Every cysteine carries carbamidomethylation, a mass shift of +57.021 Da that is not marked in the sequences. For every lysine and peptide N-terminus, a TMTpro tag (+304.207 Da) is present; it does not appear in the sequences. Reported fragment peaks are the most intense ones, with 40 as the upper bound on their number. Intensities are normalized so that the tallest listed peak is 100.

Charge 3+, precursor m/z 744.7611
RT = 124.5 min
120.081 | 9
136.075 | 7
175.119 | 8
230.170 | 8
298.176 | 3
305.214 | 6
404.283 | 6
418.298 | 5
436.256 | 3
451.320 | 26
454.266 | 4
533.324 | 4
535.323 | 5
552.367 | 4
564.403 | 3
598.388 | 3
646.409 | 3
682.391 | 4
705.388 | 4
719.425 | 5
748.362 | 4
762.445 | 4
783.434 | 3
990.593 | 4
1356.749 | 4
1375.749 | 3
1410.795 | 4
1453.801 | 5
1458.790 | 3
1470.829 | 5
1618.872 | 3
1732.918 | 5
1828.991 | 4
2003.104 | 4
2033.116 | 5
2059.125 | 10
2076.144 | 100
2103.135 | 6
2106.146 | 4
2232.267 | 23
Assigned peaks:
y1 +R	175.12
y13	1470.83
y16 +TWA	1828.99
b1 +V	404.28
b4 +TWA	762.45
b12	1618.87
b13 +N	1732.92
y12-17	1356.75
y13-17	1453.80
parent	2232.27
tag ion	305.21
Best candidate: VTWAPPPSIELTNLLVR with a sodium ion in place of a proton (+21.982 Da) (unlocalised)
Conf.: 40%
Measured neutral mass: 2231.261 Da

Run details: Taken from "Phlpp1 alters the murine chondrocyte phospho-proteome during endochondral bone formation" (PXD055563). Species sampled: Mus musculus. Experimental condition: material: chondrocytes; extract: total protein (unenriched); fraction: 07. Peptides were generated by digestion with trypsin. The instrument was Orbitrap Fusion Lumos.